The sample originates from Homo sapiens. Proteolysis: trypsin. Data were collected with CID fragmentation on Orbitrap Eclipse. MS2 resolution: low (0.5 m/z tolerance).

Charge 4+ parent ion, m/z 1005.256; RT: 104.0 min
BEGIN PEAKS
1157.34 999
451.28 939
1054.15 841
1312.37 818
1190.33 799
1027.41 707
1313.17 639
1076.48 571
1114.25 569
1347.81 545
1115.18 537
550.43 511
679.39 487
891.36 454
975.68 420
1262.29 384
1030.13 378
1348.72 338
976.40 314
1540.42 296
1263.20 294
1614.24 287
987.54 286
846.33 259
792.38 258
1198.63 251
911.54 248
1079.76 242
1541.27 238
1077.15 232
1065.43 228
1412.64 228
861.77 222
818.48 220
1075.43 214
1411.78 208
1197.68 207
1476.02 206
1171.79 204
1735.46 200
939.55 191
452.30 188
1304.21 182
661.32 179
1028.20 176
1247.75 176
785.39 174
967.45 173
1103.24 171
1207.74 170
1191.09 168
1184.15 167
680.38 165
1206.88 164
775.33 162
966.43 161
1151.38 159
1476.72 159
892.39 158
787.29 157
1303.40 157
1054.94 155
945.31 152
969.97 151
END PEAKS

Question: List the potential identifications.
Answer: NFTQGLVEDAPDGSDASQLLHQAEVAQQEFLEVK[TMTpro] [near certain]

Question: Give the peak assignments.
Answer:
ion	m/z
y1	451.28
y1 isotope	452.30
y2	550.43
b6	661.32
y3	679.39
y3 isotope	680.38
y4	792.38
y5	939.55
b20^2	1030.13
b10	1075.43
b24^2	1262.29
b25^2	1312.37
b26^2	1347.81
b27^2	1411.78
b28^2	1476.02
y10-H2O	1476.72
b29^2	1540.42
b30^2	1614.24